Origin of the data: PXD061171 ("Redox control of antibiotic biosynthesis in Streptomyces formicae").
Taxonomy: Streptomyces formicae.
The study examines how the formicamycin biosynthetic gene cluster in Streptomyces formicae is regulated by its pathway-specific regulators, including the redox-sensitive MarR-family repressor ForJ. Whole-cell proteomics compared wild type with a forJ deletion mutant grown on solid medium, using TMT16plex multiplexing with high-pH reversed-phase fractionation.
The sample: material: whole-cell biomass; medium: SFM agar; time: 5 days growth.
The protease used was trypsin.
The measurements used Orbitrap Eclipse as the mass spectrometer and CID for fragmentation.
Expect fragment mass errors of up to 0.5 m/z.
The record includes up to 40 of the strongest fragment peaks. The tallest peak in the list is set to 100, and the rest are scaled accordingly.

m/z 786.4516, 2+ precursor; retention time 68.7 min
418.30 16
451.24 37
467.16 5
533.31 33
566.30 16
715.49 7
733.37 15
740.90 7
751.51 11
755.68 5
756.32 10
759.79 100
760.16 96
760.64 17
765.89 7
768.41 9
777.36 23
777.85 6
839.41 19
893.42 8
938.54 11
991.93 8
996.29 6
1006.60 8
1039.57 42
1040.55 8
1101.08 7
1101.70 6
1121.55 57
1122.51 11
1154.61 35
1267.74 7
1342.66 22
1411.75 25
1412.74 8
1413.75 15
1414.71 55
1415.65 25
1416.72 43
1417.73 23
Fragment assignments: 451.24 = y1 +K[TMTpro]; 566.30 = y2 +D; 839.41 = y4 +C[Carbamidomethyl]L; 938.54 = y5 +V; 1039.57 = y6 +T; 1154.61 = y7 +D; 418.30 = b1 +[TMTpro]-I; 533.31 = b2 +D; 733.37 = b4 +TV; 893.42 = b5 +C[Carbamidomethyl]; 1006.60 = b6 +L; 1121.55 = b7 +D; 715.49 = b4-H2O; 777.36 = precursor-H2O^2; 1040.55 = y6+i; 1122.51 = b7+i
Match: [TMTpro]-IDTVC[Carbamidomethyl]LDK[TMTpro]
Match confidence: 99%
Chemical formula: C56[13C]14H120N12[15N]4O21S
Theoretical neutral mass: 1570.8886 Da
Mass error: +0.0 ppm
Bonds covered: 7 of 7
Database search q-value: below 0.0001
From protein: Putative integral membrane ATPase (KY5_3620, A0A291QAQ9)
Measured neutral mass: 1570.889 Da
Residues whose order the peaks leave open: none